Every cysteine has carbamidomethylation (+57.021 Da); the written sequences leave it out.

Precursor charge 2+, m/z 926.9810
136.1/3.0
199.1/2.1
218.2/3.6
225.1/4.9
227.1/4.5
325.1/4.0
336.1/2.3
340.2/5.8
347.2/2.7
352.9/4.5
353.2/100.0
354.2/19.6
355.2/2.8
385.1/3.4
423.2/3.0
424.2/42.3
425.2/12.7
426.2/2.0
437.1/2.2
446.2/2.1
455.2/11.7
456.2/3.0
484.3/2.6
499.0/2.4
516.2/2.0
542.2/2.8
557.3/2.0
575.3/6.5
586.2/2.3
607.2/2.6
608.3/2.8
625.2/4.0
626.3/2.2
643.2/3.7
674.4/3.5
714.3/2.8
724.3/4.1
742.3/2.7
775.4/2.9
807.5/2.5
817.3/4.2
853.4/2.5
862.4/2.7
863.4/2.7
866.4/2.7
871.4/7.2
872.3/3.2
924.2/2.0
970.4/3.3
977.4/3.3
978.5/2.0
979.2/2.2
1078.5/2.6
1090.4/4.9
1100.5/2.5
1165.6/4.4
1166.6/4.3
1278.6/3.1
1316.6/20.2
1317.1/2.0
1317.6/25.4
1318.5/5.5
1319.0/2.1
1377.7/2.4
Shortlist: {"[Gln->pyro-Glu]-QLQAIPELDSTVEVEAK": "almost certain"}
Modified residues: cyclisation to pyroglutamate on the N-terminus; Calculated monoisotopic mass: 1851.9466 Da; Intensity explained: 60%; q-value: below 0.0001; Source protein: Rho termination factor-like (Tery_0149, Q11A30)
Annotation: {"y2": 218.2, "b2": 225.1, "a3": 325.1, "b3-NH3": 336.1, "y3": 347.2, "b3": 353.2, "b3+i": 354.2, "b4": 424.2, "b4+i": 425.2, "y4": 446.2, "y5-H2O": 557.3, "y5": 575.3, "y6": 674.4, "y7": 775.4, "y8": 862.4, "y9": 977.4, "y9+i": 978.5, "b10": 1078.5, "y10": 1090.4, "b12": 1278.6, "y12": 1316.6}

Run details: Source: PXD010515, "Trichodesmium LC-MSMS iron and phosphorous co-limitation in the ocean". The sample was sourced from Trichodesmium erythraeum IMS101. Digest: trypsin. Measurements were performed with Orbitrap Fusion as the instrument. Low-resolution MS/MS; allow 0.5 m/z on fragment masses.